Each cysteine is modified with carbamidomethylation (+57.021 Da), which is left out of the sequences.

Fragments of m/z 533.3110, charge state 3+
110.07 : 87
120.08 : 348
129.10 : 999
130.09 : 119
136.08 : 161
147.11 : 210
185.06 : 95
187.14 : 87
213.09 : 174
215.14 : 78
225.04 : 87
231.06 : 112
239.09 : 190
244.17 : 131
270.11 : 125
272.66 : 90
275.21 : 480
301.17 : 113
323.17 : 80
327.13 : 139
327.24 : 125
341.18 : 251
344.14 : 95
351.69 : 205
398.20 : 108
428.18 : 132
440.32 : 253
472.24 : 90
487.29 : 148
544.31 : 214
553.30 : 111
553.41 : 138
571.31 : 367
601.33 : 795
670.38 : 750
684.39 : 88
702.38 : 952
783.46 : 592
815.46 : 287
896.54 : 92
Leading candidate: DDIKVVILTGGPDKK
Estimated probability: 99%
Calculated mass: 1596.9087 Da
Share of listed intensity explained: 84%
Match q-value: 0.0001
Species: Roseburia intestinalis
Precursor neutral mass: 1596.911 Da
Stretches of unproven order: P12-D13
Fragment ions:
y1-H2O 129.10
y1-NH3 130.09
y1 147.11
int(LT-CO) 187.14
int(PD) 213.09
int(LT) 215.14
b2 231.06
int(GPD) 270.11
y5²⁺ 272.66
y2 275.21
y6²⁺ 301.17
int(GGPD) 327.13
int(KVV) 327.24
int(PDK) 341.18
b3 344.14
y7²⁺ 351.69
int(GPDK) 398.20
int(IKVV) 440.32
b4 472.24
y4 487.29
y5 544.31
b5-H2O 553.30
b5 571.31
y6 601.33
b6 670.38
y7 702.38
b7 783.46
y8 815.46
b8 896.54

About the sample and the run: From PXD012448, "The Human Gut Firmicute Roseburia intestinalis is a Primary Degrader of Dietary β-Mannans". Organism(s): Roseburia intestinalis L1-82. The sample: strain: L1-82; genome: PRJNA30005; medium: YCFA with 0.5% glucose; time: mid-exponential phase. Proteolysis: trypsin. Precursors were fragmented using HCD; instrument: Q Exactive.